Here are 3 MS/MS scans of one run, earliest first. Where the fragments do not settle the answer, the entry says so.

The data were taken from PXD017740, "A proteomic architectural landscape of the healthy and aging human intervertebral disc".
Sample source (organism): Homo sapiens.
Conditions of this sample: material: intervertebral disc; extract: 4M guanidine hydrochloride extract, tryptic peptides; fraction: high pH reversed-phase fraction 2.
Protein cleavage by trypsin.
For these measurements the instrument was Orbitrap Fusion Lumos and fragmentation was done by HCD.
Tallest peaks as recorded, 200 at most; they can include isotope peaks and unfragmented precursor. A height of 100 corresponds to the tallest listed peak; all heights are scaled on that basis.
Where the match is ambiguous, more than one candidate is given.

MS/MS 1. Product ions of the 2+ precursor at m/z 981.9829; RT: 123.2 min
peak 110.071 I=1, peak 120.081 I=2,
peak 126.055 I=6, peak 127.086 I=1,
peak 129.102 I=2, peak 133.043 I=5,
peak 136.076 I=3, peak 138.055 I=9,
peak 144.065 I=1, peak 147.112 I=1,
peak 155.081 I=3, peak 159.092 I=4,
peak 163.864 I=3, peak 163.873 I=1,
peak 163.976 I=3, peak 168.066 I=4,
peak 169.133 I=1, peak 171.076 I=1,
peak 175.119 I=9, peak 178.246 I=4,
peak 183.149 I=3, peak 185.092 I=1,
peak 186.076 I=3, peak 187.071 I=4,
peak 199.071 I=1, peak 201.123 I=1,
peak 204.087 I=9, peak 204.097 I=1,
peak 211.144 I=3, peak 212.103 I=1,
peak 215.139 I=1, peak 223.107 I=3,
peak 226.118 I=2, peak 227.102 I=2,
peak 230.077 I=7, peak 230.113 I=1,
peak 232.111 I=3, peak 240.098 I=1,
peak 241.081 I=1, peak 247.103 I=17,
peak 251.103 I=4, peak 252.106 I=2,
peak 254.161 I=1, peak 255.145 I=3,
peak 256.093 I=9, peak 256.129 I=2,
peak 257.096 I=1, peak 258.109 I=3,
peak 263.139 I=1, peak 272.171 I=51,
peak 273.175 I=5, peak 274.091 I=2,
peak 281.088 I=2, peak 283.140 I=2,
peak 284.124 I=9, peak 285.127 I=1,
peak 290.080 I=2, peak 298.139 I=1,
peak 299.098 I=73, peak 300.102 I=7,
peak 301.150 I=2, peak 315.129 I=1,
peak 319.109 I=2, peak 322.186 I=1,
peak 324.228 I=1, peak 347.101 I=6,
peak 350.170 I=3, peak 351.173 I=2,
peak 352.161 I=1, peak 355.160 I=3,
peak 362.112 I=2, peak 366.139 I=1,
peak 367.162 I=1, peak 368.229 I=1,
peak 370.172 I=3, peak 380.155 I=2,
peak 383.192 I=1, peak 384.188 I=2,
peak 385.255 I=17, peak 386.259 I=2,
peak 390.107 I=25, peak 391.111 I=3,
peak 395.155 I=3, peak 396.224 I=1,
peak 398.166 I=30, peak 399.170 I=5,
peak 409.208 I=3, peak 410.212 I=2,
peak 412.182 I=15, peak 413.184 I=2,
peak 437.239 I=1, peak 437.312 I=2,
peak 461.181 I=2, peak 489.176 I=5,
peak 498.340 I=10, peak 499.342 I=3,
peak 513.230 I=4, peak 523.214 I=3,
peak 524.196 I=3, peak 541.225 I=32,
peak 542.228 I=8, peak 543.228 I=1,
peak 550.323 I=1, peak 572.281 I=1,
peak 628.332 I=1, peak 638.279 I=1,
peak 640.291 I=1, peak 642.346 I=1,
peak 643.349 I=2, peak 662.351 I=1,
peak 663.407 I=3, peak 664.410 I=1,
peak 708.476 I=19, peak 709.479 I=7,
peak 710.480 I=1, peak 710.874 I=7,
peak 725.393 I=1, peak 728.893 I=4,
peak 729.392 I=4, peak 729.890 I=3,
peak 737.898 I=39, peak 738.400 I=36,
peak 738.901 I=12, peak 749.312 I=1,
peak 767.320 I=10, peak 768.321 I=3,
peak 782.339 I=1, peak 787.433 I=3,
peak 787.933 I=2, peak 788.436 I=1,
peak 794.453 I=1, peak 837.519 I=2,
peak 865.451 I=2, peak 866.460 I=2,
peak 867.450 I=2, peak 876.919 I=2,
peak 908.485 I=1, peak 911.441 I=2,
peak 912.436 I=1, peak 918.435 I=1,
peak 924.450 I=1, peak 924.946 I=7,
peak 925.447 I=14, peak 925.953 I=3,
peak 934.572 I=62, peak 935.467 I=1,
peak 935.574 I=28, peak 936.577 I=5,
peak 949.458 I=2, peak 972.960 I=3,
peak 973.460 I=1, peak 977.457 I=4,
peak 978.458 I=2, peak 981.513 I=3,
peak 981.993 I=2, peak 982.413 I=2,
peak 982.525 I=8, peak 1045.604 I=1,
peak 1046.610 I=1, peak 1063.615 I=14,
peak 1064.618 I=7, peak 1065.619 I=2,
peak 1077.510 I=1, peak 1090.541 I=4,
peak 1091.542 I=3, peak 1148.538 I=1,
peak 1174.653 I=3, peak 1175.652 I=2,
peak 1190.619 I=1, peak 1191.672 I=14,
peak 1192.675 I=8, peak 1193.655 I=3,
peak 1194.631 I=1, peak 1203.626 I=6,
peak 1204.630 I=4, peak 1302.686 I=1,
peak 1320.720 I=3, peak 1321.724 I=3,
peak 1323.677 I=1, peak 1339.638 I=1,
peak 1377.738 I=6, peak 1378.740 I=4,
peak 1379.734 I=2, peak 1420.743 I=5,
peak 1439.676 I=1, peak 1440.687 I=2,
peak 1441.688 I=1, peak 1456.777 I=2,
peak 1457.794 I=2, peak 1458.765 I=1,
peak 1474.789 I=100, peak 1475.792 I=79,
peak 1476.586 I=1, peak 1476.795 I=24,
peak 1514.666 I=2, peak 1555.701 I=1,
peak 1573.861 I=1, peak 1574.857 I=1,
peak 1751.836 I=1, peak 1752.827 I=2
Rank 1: [+43.0058]-GEC[+57.0215]VPGEQEPEPILIPR
Posterior probability: 85%
Could also be: something unlisted (15%)
Explained intensity: 65%
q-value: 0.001
Interpreted peaks: 127.086 -> int(PG-CO); 133.043 -> imm. C(cam); 155.081 -> int(PG); 175.119 -> y1; 183.149 -> int(PI-CO); 187.071 -> int(GE); 211.144 -> int(PI); 227.102 -> int(EP); 230.077 -> b2; 230.113 -> int(EQ-CO); 240.098 -> int(EQ-H2O); 254.161 -> y2-H2O; 255.145 -> y2-NH3; 258.109 -> int(EQ); 272.171 -> y2; 273.175 -> y2 M+1; 284.124 -> int(PGE); 285.127 -> int(PGE) M+1; 290.080 -> int(EC[+57.0215]); 315.129 -> int(GEQ); 324.228 -> int(PIL); 355.160 -> int(QEP); 362.112 -> a3; 368.229 -> y3-NH3; 383.192 -> int(VPGE); 385.255 -> y3; 386.259 -> y3 M+1; 390.107 -> b3; 391.111 -> b3 M+1; 412.182 -> int(PGEQ); 413.184 -> int(PGEQ) M+1; 437.239 -> int(PEPI); 437.312 -> int(PILI); 461.181 -> a4; 489.176 -> b4; 498.340 -> y4; 499.342 -> y4 M+1; 541.225 -> int(PGEQE); 542.228 -> int(PGEQE) M+1; 543.228 -> int(PGEQE) M+2; 550.323 -> int(PEPIL); 638.279 -> int(PGEQEP); 663.407 -> int(PEPILI); 664.410 -> int(PEPILI) M+1; 708.476 -> y6; 709.479 -> y6 M+1; 710.480 -> y6 M+2; 728.893 -> y13-H2O++; 729.392 -> y13-NH3++; 729.890 -> y13-NH3++ M+1; 737.898 -> y13++; 738.400 -> y13++ M+1; 738.901 -> y13++ M+2; 787.433 -> y14++; 787.933 -> y14++ M+1; 788.436 -> y14++ M+2; 837.519 -> y7; 867.450 -> y15++; 934.572 -> y8; 935.574 -> y8 M+1; 936.577 -> y8 M+2; 1045.604 -> y9-H2O; 1046.610 -> y9-H2O M+1; 1063.615 -> y9; 1064.618 -> y9 M+1; 1065.619 -> y9 M+2; 1174.653 -> y10-NH3; 1175.652 -> y10-NH3 M+1; 1191.672 -> y10; 1192.675 -> y10 M+1; 1320.720 -> y11; 1321.724 -> y11 M+1; 1377.738 -> y12; 1378.740 -> y12 M+1; 1379.734 -> y12 M+2; 1456.777 -> y13-H2O; 1474.789 -> y13; 1475.792 -> y13 M+1; 1476.795 -> y13 M+2; 1573.861 -> y14; 1574.857 -> y14 M+1

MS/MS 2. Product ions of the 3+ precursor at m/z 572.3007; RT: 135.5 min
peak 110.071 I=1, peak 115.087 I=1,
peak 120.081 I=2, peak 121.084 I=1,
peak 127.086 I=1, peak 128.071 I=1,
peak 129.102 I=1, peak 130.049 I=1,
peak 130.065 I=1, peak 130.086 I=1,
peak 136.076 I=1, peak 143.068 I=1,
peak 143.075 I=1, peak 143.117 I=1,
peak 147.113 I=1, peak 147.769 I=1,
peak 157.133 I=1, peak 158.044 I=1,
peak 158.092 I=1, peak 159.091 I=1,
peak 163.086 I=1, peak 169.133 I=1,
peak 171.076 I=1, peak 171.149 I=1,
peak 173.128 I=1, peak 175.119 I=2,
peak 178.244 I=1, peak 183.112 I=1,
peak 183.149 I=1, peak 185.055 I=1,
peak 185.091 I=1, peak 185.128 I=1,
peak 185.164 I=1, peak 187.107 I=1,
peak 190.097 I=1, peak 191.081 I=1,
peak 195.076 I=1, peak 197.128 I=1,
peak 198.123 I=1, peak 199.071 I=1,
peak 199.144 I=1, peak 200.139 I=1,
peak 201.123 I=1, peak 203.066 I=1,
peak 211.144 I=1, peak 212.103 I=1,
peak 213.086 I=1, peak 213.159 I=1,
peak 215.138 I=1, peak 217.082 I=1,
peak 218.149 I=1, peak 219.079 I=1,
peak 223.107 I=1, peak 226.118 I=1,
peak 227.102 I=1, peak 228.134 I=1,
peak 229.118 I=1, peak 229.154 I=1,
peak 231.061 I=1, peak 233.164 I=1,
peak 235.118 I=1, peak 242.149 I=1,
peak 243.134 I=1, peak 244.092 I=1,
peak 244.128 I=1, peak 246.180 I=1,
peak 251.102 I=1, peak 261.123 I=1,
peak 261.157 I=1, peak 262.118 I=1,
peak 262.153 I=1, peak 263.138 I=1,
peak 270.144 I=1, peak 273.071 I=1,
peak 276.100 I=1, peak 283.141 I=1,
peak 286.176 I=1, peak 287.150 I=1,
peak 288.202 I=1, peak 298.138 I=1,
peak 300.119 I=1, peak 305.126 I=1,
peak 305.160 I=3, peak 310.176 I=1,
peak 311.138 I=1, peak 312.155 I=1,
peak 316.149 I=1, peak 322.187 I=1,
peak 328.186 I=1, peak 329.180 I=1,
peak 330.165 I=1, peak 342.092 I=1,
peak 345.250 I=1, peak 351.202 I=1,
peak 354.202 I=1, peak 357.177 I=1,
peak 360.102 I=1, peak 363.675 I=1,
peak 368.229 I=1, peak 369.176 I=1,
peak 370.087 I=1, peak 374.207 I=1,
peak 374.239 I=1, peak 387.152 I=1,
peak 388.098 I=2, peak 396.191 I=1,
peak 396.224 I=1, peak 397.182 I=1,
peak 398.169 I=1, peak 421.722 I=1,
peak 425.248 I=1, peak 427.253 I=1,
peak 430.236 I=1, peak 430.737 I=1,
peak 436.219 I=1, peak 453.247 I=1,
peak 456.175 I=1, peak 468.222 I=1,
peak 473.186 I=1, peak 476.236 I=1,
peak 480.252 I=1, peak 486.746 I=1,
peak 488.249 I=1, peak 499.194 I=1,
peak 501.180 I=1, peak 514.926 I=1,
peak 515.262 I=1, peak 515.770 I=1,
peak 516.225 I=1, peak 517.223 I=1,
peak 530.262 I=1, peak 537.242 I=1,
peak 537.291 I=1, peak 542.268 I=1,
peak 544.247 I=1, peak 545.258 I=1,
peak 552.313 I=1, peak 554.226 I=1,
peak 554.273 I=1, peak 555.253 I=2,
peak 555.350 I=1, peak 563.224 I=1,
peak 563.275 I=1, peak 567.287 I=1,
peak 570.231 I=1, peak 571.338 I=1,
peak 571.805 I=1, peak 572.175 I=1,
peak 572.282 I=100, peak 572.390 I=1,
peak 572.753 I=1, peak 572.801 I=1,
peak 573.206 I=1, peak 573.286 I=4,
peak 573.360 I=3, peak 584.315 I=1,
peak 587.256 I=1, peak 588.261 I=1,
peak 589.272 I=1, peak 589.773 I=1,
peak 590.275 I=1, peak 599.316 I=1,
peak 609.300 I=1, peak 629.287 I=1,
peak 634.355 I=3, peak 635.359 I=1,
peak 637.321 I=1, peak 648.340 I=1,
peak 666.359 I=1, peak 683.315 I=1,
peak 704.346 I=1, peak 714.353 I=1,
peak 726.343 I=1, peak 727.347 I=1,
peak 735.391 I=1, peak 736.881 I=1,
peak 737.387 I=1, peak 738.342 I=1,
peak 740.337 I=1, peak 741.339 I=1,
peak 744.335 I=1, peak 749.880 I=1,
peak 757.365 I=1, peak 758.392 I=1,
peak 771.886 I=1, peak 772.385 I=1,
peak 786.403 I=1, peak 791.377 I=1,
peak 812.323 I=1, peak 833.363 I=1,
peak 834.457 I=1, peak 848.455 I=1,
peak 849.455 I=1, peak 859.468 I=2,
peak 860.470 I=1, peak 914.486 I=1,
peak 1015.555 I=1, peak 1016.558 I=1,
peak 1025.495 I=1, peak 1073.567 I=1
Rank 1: [+43.0058]-FNPNAIGVPQPYLNK
Posterior probability: 50%
Could also be: something unlisted (50%)
Interpreted peaks: 120.081 -> imm. F; 121.084 -> imm. F M+1; 129.102 -> y1-H2O; 130.086 -> y1-NH3; 136.076 -> imm. Y; 147.113 -> y1; 163.086 -> a1; 191.081 -> b1; 242.149 -> int(AIG); 244.128 -> y2-NH3; 261.157 -> y2; 283.141 -> int(PNA); 305.126 -> b2; 374.207 -> int(PYL); 374.239 -> y3; 396.224 -> int(PNAI); 397.182 -> int(NPNA); 421.722 -> y7-NH3++; 430.236 -> y7++; 430.737 -> y7++ M+1; 453.247 -> int(PNAIG); 488.249 -> int(PYLN); 499.194 -> b4-NH3; 516.225 -> b4; 552.313 -> int(PNAIGV); 570.231 -> b5-NH3; 587.256 -> b5; 588.261 -> b5 M+1; 599.316 -> int(PQPYL); 634.355 -> y5; 635.359 -> y5 M+1; 683.315 -> b6-NH3; 740.337 -> b7-NH3; 741.339 -> b7-NH3 M+1; 757.365 -> b7; 859.468 -> y7; 860.470 -> y7 M+1; 1015.555 -> y9; 1016.558 -> y9 M+1

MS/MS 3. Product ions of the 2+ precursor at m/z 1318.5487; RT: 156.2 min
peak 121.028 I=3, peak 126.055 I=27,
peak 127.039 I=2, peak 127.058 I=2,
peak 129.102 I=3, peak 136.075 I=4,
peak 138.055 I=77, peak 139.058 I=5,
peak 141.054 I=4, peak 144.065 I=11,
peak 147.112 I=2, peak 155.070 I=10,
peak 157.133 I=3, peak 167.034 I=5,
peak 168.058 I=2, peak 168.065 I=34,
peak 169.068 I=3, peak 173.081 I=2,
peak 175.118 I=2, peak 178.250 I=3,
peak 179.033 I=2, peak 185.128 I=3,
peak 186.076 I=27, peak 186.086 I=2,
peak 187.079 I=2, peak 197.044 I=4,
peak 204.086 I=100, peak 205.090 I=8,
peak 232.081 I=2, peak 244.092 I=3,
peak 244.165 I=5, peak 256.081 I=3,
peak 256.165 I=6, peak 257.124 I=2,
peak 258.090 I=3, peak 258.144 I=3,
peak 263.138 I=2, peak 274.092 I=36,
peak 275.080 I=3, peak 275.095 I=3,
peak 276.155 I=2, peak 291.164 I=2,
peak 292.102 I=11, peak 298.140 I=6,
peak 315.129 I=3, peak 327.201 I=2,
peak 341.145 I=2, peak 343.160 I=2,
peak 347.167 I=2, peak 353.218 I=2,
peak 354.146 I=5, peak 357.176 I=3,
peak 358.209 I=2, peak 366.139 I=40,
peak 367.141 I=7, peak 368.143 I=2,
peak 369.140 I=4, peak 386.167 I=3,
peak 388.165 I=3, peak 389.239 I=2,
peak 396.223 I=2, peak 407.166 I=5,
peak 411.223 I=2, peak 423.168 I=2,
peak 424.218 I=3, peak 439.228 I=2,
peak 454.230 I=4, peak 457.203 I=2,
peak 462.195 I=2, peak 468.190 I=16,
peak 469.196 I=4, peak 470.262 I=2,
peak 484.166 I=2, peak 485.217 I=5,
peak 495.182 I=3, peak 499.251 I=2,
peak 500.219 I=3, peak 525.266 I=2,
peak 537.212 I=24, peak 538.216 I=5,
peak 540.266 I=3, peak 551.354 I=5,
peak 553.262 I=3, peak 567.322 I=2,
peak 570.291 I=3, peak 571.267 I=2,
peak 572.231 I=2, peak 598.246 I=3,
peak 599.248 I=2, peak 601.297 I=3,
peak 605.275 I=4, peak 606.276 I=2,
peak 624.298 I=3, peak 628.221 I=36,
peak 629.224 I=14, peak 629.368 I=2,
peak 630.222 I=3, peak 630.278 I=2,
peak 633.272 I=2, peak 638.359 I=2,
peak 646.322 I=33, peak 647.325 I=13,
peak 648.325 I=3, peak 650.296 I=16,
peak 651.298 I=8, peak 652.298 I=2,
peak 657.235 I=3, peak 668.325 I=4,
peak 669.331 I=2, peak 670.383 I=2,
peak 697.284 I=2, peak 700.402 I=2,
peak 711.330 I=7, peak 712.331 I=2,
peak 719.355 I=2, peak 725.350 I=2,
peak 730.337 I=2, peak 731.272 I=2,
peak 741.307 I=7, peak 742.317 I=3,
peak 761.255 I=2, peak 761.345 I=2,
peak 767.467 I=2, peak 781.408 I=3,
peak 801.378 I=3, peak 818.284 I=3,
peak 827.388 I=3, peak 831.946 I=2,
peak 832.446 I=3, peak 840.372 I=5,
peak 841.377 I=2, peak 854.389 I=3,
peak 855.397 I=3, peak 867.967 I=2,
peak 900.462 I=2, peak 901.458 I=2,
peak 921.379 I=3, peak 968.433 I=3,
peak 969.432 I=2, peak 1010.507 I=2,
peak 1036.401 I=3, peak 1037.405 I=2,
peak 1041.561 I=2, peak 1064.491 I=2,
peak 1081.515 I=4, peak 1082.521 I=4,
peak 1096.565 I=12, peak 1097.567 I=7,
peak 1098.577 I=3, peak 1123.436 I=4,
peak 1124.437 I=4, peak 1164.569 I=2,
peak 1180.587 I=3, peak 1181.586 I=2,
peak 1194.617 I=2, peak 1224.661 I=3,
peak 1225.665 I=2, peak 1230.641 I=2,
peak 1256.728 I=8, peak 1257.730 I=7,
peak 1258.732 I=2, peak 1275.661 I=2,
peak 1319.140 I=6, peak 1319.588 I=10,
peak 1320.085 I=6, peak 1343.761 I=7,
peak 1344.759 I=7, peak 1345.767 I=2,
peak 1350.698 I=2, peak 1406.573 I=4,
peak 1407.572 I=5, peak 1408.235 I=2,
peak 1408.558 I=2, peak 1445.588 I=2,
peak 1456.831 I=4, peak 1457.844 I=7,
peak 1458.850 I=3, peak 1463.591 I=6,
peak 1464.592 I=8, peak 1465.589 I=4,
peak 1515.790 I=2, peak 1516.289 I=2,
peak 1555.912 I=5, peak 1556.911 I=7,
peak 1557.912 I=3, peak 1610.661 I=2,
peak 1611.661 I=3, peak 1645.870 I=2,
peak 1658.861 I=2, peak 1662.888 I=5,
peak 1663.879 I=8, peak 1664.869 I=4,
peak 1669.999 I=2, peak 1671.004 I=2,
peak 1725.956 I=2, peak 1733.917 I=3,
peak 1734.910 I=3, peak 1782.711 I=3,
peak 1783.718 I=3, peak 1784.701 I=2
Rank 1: C[+39.9949]PINC[+57.0215]LLGDFGPWSDC[+57.0215]DPC[+57.0215]IEK
Posterior probability: 70%
Could also be: something unlisted (30%)
Interpreted peaks: 129.102 -> y1-H2O; 147.112 -> y1; 258.144 -> y2-H2O; 276.155 -> y2; 354.146 -> b3; 389.239 -> y3; 468.190 -> b4; 469.196 -> b4 M+1; 628.221 -> b5; 629.224 -> b5 M+1; 630.222 -> b5 M+2; 646.322 -> y5; 647.325 -> y5 M+1; 648.325 -> y5 M+2; 741.307 -> b6; 742.317 -> b6 M+1; 761.345 -> y6; 854.389 -> b7; 855.397 -> b7 M+1; 921.379 -> y7; 1036.401 -> y8; 1037.405 -> y8 M+1; 1123.436 -> y9; 1124.437 -> y9 M+1; 1406.573 -> y11; 1407.572 -> y11 M+1; 1445.588 -> y12-H2O; 1463.591 -> y12; 1464.592 -> y12 M+1; 1465.589 -> y12 M+2; 1610.661 -> y13; 1611.661 -> y13 M+1; 1782.711 -> y15; 1783.718 -> y15 M+1